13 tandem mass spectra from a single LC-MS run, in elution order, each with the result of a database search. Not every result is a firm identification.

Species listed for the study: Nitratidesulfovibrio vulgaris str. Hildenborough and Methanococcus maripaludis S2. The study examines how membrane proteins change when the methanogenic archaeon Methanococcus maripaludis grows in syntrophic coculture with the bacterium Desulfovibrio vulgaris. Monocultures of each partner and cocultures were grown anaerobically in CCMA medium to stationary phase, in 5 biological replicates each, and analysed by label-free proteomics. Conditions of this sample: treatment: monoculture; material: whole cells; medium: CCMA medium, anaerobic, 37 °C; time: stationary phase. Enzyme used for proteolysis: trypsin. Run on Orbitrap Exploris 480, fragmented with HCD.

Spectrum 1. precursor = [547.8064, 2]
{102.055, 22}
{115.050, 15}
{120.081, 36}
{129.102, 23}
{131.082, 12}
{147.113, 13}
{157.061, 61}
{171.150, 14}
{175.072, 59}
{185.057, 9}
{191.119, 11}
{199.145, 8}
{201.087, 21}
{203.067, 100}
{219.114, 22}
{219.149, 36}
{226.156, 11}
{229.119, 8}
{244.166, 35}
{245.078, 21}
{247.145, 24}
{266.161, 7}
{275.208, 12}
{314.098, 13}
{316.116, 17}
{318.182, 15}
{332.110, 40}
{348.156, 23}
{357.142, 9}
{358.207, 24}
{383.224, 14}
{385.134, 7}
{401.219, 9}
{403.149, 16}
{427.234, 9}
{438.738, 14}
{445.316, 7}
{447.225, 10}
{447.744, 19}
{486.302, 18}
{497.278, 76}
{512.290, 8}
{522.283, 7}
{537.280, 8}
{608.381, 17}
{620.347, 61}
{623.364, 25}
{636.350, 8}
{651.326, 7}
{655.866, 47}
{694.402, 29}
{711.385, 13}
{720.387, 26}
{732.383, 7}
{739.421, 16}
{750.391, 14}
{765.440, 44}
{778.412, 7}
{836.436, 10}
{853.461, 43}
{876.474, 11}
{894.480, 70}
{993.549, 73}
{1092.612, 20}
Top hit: AGINMYAVKK
Confidence: 0.90
Annotation: y1 (147.113); y2 (275.208); y4 (445.316); y5 (608.381); y6 (739.421); y7 (853.461); y7++ (427.234); y9++ (512.290); y1-H2O (129.102); y7-NH3 (836.436)
Probably mixed in: SDEAFVVEAAHKNPK (3+), giving b2 (203.067); y2 (244.166); b3 (332.110); y3 (358.207); b4 (403.149); y4 (486.302); y5 (623.364); y6 (694.402); y7 (765.440); y8 (894.480); y9 (993.549); y10 (1092.612)

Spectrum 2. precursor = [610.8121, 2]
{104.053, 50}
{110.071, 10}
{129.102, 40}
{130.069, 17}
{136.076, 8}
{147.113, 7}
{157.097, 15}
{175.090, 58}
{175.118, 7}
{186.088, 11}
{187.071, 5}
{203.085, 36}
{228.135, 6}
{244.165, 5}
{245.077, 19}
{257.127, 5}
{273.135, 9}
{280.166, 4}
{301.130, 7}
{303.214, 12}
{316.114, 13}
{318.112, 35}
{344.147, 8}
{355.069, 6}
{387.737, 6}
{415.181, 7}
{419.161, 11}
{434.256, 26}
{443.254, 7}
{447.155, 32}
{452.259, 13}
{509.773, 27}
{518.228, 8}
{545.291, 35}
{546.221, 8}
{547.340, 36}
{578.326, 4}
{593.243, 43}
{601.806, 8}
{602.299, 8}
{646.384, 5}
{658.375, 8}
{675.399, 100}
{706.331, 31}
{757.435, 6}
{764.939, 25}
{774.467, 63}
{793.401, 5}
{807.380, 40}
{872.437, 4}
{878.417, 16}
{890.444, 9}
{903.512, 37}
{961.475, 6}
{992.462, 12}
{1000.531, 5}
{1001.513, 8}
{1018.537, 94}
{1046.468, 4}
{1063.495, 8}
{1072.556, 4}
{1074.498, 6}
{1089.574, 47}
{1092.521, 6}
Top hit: MADEVQIMRK
Confidence: 0.99
Annotation: y1 (147.113); y2 (303.214); y3 (434.256); y4 (547.340); y5 (675.399); y6 (774.467); y6++ (387.737); y7 (903.512); y7++ (452.259); y8 (1018.537); y8++ (509.773); y9 (1089.574); y9++ (545.291); b2 (203.085); b3 (318.112); b4 (447.155); b5 (546.221); y1-H2O (129.102); y5-NH3 (658.375); y6-NH3 (757.435); y7-H2O++ (443.254); y8-H2O (1000.531); y8-NH3 (1001.513); y9-NH3 (1072.556); a2 (175.090); a4 (419.161); a5 (518.228); p-H2O++ (601.806); p-NH3++ (602.299); AD internal (187.071); VQ internal (228.135); DE internal (245.077); ADE internal (316.114); DEV internal (344.147); ADEV internal (415.181); immonium M (104.053)

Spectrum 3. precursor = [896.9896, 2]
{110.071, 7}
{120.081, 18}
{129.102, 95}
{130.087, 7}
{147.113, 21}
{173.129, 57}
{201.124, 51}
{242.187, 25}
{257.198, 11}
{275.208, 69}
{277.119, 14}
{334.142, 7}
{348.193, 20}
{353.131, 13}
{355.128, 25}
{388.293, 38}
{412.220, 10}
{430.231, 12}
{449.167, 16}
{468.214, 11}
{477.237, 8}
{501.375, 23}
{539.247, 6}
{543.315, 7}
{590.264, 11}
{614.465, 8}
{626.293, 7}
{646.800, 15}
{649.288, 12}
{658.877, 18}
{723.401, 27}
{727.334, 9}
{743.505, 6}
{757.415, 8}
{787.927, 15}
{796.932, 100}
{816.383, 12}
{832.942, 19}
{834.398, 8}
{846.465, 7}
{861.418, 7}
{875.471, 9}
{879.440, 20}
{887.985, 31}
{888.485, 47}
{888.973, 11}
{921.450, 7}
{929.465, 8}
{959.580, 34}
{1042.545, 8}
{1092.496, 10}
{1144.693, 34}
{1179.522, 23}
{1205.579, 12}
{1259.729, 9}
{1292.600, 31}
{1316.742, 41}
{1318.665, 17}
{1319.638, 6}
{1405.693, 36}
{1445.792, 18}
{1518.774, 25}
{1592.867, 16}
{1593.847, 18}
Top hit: TVFEGDGKSEEIIIKK
Confidence: 0.99
Annotation: y1 (147.113); y2 (275.208); y3 (388.293); y4 (501.375); y5 (614.465); y6 (743.505); y8 (959.580); y10 (1144.693); y11 (1259.729); y12 (1316.742); y12++ (658.877); y13 (1445.792); y13++ (723.401); y14 (1592.867); y14++ (796.932); y15++ (846.465); b2 (201.124); b3 (348.193); b4 (477.237); b6 (649.288); b8 (834.398); b11 (1179.522); b11++ (590.264); b12 (1292.600); b12++ (646.800); b13 (1405.693); b14 (1518.774); y1-H2O (129.102); y1-NH3 (130.087); y2-H2O (257.198); y14-H2O++ (787.927); b8-H2O (816.383); a2 (173.129); p-H2O++ (887.985); p-NH3++ (888.485); IK internal (242.187); FE internal (277.119); FEG internal (334.142); FEGD internal (449.167); immonium F (120.081)

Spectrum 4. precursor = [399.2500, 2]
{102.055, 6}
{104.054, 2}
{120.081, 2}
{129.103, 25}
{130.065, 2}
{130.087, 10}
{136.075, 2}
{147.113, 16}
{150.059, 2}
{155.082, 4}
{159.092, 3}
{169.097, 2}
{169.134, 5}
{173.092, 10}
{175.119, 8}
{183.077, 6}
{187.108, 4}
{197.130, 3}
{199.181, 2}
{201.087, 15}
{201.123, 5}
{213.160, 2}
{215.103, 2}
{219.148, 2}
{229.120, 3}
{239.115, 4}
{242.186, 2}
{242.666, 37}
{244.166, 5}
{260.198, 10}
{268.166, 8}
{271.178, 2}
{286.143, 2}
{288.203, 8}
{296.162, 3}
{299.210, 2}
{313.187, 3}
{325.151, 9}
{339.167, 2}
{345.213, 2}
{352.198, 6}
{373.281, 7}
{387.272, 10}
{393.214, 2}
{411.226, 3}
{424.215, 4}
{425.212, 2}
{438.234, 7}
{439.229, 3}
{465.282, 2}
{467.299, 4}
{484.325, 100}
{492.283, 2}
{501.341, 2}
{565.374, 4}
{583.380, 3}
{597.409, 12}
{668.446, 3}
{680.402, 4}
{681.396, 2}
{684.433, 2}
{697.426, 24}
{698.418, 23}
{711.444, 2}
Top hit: EALPVLR
Confidence: 0.99
Annotation: y1 (175.119); y2 (288.203); y3 (387.272); y4 (484.325); y4++ (242.666); y5 (597.409); y5++ (299.210); y6 (668.446); b2 (201.087); b4 (411.226); y2-NH3 (271.178); y4-NH3 (467.299); b2-H2O (183.077); b3-H2O (296.162); b4-H2O (393.214); b5-H2O (492.283); a1 (102.055); a2 (173.092); PV-CO internal (169.134); PV internal (197.130); VL internal (213.160)

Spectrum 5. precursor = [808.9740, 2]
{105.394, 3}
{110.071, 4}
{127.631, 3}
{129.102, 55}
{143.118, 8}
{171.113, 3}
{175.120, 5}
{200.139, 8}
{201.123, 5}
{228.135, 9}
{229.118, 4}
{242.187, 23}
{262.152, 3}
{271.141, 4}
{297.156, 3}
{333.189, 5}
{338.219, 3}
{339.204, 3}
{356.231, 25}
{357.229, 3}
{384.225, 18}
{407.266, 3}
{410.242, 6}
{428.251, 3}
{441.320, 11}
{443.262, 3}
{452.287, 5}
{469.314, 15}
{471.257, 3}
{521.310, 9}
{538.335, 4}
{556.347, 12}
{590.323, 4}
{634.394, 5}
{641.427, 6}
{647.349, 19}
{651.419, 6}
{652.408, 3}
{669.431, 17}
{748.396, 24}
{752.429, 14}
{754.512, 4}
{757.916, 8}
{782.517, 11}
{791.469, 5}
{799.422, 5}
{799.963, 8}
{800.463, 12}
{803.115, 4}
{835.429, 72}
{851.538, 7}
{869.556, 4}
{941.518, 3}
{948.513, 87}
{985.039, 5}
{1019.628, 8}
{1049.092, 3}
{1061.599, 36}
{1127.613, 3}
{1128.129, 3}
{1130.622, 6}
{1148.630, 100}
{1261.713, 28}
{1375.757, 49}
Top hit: LKNISILSTGGTVASR
Confidence: 0.99
Annotation: y1 (175.120); y2 (262.152); y3 (333.189); y6 (590.323); y7 (647.349); y8 (748.396); y9 (835.429); y10 (948.513); y11 (1061.599); y12 (1148.630); y13 (1261.713); y14 (1375.757); y15++ (752.429); b2 (242.187); b3 (356.231); b4 (469.314); b5 (556.347); b6 (669.431); b7 (782.517); b8 (869.556); y12-H2O (1130.622); b3-H2O (338.219); b3-NH3 (339.204); b4-NH3 (452.287); b5-H2O (538.335); b6-H2O (651.419); b6-NH3 (652.408); b8-H2O (851.538); a4 (441.320); p-H2O++ (799.963); p-NH3++ (800.463); VA-CO internal (143.118); VA internal (171.113); NI-CO internal (200.139); IS internal (201.123); NI internal (228.135); NISI internal (428.251); KNIS internal (443.262)

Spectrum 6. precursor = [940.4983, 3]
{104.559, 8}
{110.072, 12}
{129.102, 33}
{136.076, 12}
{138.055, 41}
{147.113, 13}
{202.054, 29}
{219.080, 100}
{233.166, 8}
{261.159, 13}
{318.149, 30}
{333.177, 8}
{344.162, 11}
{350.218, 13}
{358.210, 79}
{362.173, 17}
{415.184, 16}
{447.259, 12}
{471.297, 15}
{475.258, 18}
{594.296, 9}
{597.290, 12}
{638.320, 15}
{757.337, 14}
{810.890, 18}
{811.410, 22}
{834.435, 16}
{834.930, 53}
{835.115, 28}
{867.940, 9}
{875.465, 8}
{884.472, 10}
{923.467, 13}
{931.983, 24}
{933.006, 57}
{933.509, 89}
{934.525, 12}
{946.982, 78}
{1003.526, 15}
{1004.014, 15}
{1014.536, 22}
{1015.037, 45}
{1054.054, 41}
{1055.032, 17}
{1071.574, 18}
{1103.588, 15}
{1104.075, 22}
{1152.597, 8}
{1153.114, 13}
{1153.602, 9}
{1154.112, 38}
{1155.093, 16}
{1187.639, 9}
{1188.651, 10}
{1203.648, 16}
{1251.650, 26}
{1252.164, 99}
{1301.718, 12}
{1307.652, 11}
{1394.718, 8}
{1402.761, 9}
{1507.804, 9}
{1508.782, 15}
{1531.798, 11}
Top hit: AM(+15.99)VPTYIYPPDNKKEEIETILPGGK
Confidence: 0.90
Annotation: y1 (147.113); y3 (261.159); y4 (358.210); y5 (471.297); y16++ (884.472); y17++ (933.006); y18++ (1014.536); y20++ (1152.597); y22++ (1251.650); b2 (219.080); b3 (318.149); y1-H2O (129.102); y16-H2O++ (875.465); PTY-H2O internal (344.162); PTY internal (362.173); PTYI internal (475.258); PTYIY internal (638.320); immonium Y (136.076); y17++ M+1 (933.509); y18++ M+1 (1015.037)

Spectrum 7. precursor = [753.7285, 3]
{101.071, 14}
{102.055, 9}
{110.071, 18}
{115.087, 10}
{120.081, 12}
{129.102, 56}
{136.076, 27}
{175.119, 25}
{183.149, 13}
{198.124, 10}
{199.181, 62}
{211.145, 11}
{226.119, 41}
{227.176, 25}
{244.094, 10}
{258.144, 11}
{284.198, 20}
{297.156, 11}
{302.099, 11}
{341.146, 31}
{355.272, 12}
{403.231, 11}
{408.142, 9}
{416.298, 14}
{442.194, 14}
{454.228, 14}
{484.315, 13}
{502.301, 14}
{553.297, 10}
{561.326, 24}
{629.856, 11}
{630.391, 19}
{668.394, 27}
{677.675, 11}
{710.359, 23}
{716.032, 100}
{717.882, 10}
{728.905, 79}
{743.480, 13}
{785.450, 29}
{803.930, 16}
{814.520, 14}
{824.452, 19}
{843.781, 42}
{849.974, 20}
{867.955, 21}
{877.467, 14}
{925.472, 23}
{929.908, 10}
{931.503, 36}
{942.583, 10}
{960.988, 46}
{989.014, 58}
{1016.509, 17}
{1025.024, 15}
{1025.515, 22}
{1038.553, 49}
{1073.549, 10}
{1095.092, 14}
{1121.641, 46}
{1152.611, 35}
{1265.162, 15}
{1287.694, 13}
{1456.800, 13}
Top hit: IPQADGATAFSEEQALKVVER
Confidence: 0.99
Annotation: y1 (175.119); y3 (403.231); y4 (502.301); y5 (630.391); y6 (743.480); y7 (814.520); y8 (942.583); y11 (1287.694); y12++ (717.882); y14++ (803.930); y16++ (867.955); y17++ (925.472); y18++ (960.988); y19++ (1025.024); y20++ (1073.549); y20+++ (716.032); b2 (211.145); y19-NH3++ (1016.509); a2 (183.149); ADG internal (244.094); PQA internal (297.156); immonium Q (101.071); immonium E (102.055); immonium F (120.081)
Probably mixed in: LIGVTPQDIVDYELPTHPLKDHDIKR (4+), giving b2 (227.176); b3 (284.198); y3 (416.298); b5 (484.315); b8 (824.452); y9 (1121.641); y12 (1456.800)

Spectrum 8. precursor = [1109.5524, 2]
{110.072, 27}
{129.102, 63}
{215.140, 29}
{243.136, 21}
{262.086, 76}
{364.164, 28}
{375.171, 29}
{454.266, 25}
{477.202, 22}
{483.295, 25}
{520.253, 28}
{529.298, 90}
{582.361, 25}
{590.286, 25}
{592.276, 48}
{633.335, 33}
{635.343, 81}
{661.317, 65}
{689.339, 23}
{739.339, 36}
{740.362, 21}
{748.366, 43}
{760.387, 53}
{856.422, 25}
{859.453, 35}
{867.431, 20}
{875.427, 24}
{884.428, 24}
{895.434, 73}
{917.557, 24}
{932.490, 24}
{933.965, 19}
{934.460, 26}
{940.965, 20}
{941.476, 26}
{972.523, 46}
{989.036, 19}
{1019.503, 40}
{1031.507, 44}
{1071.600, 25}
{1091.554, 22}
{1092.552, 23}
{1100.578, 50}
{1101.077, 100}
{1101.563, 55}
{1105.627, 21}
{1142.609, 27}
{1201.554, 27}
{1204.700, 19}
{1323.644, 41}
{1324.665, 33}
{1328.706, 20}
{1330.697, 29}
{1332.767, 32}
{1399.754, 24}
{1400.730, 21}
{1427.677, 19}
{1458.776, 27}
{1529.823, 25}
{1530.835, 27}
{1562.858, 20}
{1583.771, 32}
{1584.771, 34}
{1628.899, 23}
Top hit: NM(+15.99)ITGASQADAAVLVVNVDDAK
Confidence: 0.90
Annotation: y6 (661.317); y7 (760.387); y8 (859.453); y10 (1071.600); y13 (1328.706); y14 (1399.754); b2 (262.086); b3 (375.171); y1-H2O (129.102)

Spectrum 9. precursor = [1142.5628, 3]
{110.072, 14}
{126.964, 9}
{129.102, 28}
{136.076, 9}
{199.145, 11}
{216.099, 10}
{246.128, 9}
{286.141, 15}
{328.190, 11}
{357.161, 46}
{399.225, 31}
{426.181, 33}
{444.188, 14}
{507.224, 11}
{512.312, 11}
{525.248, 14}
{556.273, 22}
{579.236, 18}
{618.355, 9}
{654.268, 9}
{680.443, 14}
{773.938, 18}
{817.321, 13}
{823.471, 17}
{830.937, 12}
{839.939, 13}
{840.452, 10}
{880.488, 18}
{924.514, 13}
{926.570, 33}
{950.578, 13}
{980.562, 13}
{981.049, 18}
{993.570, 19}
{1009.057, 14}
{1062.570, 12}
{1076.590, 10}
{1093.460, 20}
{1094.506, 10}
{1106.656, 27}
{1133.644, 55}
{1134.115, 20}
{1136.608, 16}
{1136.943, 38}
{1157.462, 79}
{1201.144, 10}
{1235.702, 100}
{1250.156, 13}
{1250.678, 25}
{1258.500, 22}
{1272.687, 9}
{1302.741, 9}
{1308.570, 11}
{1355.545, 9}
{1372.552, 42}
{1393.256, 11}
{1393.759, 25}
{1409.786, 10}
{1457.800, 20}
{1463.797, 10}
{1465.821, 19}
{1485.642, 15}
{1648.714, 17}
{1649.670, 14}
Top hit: DAVAQAKPVLLEPMQSVYINTPQDYM(+15.99)GDGMK
Confidence: 0.95
Annotation: y5 (507.224); y6 (654.268); y7 (817.321); y10 (1157.462); y10++ (579.236); y11 (1258.500); y12 (1372.552); y13 (1485.642); y14 (1648.714); b3 (286.141); b6 (556.273); b9 (880.488); b10 (993.570); b11 (1106.656); b12 (1235.702); b12++ (618.355); b14 (1463.797); b16++ (839.939); y1-H2O (129.102); y10-CH4SO (1093.460); y12-NH3 (1355.545); b16-H2O++ (830.937); PMQ internal (357.161); PMQS internal (444.188); immonium Y (136.076)

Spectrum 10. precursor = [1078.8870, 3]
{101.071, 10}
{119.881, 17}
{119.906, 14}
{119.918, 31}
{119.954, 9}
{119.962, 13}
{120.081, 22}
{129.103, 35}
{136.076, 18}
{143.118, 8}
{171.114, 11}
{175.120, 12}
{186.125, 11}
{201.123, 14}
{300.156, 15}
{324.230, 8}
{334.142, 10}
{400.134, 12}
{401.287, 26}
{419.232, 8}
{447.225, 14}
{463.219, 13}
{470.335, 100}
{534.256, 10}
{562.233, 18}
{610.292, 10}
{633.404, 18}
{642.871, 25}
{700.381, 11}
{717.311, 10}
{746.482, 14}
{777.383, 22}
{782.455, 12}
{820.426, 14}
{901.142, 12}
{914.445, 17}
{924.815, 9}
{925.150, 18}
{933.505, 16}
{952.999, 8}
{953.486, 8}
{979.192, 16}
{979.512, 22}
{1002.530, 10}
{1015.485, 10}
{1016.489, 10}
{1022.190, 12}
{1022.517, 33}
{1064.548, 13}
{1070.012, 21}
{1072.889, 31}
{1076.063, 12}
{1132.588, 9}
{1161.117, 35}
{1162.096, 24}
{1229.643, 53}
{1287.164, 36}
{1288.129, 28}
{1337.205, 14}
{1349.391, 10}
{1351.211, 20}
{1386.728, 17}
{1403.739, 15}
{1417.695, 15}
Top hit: AVEYAKDHGLFVAFSAEDATRTPLEDIIR
Confidence: 0.50
Other possibilities: AVEYAKDHGLFVAFSAEDATRTPIEDIIR (0.50)
I/L variants: identical fragment masses.
Annotation for the first candidate: y1 (175.120); y3 (401.287); y11++ (642.871); y12++ (700.381); y17++ (952.999); y18++ (1002.530); y19++ (1076.063); y20++ (1132.588); y21++ (1161.117); y22++ (1229.643); y23++ (1287.164); y24++ (1351.211); y25++ (1386.728); y27+++ (1022.190); b2 (171.114); b3 (300.156); b4 (463.219); b5 (534.256); b7 (777.383); b8 (914.445); b26++ (1417.695); a2 (143.118); p-H2O+++ (1072.889); immonium F (120.081); immonium Y (136.076); y27+++ M+1 (1022.517)

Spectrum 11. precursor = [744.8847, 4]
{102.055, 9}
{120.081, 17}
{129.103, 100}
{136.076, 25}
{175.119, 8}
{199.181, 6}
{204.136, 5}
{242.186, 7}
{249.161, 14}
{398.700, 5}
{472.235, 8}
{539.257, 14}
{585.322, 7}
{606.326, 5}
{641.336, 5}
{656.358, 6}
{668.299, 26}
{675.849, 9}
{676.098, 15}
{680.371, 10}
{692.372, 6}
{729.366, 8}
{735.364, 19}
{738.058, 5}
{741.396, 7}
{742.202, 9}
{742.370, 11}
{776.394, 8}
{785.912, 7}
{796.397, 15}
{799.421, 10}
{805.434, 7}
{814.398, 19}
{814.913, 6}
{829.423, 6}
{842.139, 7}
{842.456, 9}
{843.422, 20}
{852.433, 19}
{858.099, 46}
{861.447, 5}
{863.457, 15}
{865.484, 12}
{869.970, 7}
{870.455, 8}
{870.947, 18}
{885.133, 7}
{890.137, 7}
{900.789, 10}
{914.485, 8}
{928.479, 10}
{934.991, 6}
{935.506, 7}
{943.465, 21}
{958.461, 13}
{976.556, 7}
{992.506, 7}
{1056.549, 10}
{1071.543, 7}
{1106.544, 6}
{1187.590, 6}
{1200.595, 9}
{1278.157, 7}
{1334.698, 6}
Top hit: YLKPTYEDDLEKFMNILKETDSKR
Confidence: 0.99
Annotation: y1 (175.119); y5 (606.326); y6 (735.364); y7 (863.457); y8 (976.556); y11 (1334.698); y12++ (741.396); y13++ (805.434); y14++ (869.970); y16+++ (656.358); y19++ (1187.590); y21+++ (858.099); y22+++ (900.789); y22++++ (675.849); y14-NH3++ (861.447); a2 (249.161); immonium E (102.055); immonium F (120.081); immonium Y (136.076); y22++++ M+1 (676.098)

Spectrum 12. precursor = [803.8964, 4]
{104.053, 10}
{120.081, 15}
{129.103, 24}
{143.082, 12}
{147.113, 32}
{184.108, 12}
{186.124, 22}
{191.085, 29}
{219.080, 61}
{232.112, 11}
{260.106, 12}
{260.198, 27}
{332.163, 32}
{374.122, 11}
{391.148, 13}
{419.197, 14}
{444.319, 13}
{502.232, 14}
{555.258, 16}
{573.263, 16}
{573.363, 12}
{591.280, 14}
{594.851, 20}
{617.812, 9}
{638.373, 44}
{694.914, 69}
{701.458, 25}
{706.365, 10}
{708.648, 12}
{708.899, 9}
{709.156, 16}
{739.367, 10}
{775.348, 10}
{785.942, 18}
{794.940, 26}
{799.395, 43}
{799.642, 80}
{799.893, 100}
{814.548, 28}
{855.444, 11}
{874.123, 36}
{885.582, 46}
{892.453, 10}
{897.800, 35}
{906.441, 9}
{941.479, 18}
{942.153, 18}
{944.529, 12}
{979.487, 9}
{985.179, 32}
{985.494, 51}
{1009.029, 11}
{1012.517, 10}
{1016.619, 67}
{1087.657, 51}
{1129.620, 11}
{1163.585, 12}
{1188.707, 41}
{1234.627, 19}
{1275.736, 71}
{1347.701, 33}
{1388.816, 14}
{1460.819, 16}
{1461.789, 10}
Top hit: QMMMAGGFDKVFEIAQIFRAEEHNTRR
Confidence: 0.60
Annotation: y16++ (1009.029); y22+++ (874.123); y23+++ (897.800); y24+++ (941.479); b2 (260.106); b3 (391.148); y11-NH3++ (706.365); b3-NH3 (374.122); a2 (232.112); p-H2O++++ (799.395); p-NH3++++ (799.642); immonium M (104.053); immonium F (120.081); p-NH3++++ M+1 (799.893)

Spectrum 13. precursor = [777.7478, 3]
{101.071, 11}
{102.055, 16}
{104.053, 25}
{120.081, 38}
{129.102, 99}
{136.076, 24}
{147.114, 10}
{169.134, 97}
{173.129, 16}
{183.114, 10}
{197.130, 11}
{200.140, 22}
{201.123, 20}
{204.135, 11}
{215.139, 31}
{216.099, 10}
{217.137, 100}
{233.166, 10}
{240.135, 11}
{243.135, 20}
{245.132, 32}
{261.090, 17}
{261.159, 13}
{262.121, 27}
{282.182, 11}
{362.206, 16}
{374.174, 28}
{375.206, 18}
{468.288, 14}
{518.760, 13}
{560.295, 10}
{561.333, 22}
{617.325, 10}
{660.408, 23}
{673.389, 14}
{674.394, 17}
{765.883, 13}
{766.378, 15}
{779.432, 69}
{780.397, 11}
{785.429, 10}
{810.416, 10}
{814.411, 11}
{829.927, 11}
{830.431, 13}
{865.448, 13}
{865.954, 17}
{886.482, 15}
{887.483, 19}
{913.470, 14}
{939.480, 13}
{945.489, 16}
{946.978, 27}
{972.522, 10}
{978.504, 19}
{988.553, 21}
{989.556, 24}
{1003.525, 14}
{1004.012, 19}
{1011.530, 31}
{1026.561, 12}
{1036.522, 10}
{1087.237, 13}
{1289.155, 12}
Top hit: KVENAIETMQSITNVIENLGK
Confidence: 0.90
Annotation: y1 (147.114); y2 (204.135); y5 (560.295); y6 (673.389); y8 (886.482); b14++ (780.397); b15++ (829.927); y1-H2O (129.102); y14-NH3++ (765.883); y15-NH3++ (830.431); immonium Q (101.071); immonium E (102.055); immonium M (104.053); y14-NH3++ M+1 (766.378)